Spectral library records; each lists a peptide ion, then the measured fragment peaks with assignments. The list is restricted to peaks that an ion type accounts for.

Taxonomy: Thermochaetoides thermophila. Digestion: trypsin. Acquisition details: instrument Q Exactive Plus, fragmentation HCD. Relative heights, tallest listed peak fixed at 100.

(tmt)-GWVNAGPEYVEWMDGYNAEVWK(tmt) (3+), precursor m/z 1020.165
136.075	61	Y immonium
159.091	64	W immonium
227.102	22	internal PE
230.169	85	tag ion
284.123	15	internal GPE
376.274	97	y1
473.272	12	b2
562.354	100	y2
572.340	19	b3
661.421	56	y3
686.380	25	b4
757.416	41	b5
790.464	45	y4
814.439	77	b6
861.500	40	y5
958.512	14	y6-NH3
975.541	43	y6
1040.535	77	b8
1195.630	19	y8
1203.594	41	b9
1302.661	20	b10
1310.658	25	y9
1431.699	49	b11
1441.695	11	y10
Conf.: 99%

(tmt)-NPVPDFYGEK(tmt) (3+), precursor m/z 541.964
120.081	27	F immonium
136.075	49	Y immonium
159.076	1	internal GE-CO
185.092	3	internal PD-CO
187.071	1	internal GE
213.087	18	internal PD
221.092	3	internal YG
230.170	11	tag ion
244.157	2	y2-H2O++
316.217	1	a1
344.212	46	b1
360.154	9	internal PDF
363.204	1	y4++
376.275	28	y1
441.265	10	b2
487.307	2	y2-H2O
505.318	19	y2
512.338	15	a3
540.334	60	b3
544.328	4	y3-H2O
562.339	100	y3
725.402	26	y4
735.387	1	b5-NH3
752.413	61	b5
871.487	7	a6
872.474	9	y5
899.482	29	b6
987.497	4	y6
1066.542	1	y7-H2O
1084.549	11	y7
Conf.: 99%

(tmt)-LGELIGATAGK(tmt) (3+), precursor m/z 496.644
145.097	8	internal AT-CO
155.081	4	internal AT-H2O
171.112	2	internal IG
173.092	7	internal AT
212.103	12	internal GAT-H2O
230.113	4	internal GAT
230.170	8	tag ion
252.671	1	y3++
294.188	3	y4-H2O++
303.193	1	y4++
315.259	1	a1
329.707	4	y5-H2O++
343.253	3	b1
358.218	4	y6-H2O++
376.275	11	y1
400.274	2	b2
433.296	93	y2
490.643	3	precursor-H2O+++
501.322	3	a3
504.333	49	y3
529.317	45	b3
587.372	2	y4-H2O
605.381	25	y4
614.406	9	a4
624.391	5	b4-H2O
642.401	100	b4
658.407	4	y5-H2O
676.418	4	y5
715.429	15	y6-H2O
727.491	5	a5
733.440	17	y6
755.485	32	b5
812.507	42	b6
855.550	4	a7
883.544	14	b7
966.581	6	b8-H2O
984.588	1	b8
Conf.: 99%